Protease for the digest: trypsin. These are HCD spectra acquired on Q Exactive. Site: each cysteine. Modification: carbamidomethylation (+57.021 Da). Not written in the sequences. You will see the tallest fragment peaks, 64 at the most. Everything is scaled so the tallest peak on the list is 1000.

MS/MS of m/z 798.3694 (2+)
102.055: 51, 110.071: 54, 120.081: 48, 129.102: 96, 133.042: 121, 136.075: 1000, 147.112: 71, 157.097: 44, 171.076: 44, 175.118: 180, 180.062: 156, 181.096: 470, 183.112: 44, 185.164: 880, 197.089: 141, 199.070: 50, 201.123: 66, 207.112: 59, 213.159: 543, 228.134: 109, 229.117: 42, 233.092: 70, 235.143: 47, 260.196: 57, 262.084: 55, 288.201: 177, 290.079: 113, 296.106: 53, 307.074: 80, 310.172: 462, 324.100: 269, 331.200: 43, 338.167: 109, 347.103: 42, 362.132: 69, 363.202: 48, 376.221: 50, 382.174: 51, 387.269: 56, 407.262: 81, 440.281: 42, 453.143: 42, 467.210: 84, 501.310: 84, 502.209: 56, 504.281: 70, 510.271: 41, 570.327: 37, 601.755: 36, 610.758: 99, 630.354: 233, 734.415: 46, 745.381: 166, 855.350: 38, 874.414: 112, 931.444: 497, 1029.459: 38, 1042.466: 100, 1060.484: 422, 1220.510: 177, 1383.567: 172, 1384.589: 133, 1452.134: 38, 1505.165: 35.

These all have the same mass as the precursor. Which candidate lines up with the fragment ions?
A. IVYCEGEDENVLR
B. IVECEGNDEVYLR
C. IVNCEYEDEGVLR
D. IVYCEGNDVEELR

A, namely IVYCEGEDENVLR. b and y ions matched in the spectrum: 14 for A, 4 for B, 5 for C and 10 for D.

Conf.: 0.99
Assignments: imm. E = 102.055, imm. C(cam) = 133.042, imm. Y = 136.075, y1 = 175.118, a2 = 185.164, b2 = 213.159, int(CE-CO) = 262.084, y2 = 288.201, int(CE) = 290.079, int(YC-CO) = 296.106, int(YC) = 324.100, int(CEG) = 347.103, b3 = 376.221, y3 = 387.269, int(YCE) = 453.143, y4 = 501.310, y10-H2O(2+) = 601.755, y10(2+) = 610.758, y5 = 630.354, y6 = 745.381, y7 = 874.414, y8 = 931.444, y9-H2O = 1042.466, y9 = 1060.484, y10 = 1220.510, y11 = 1383.567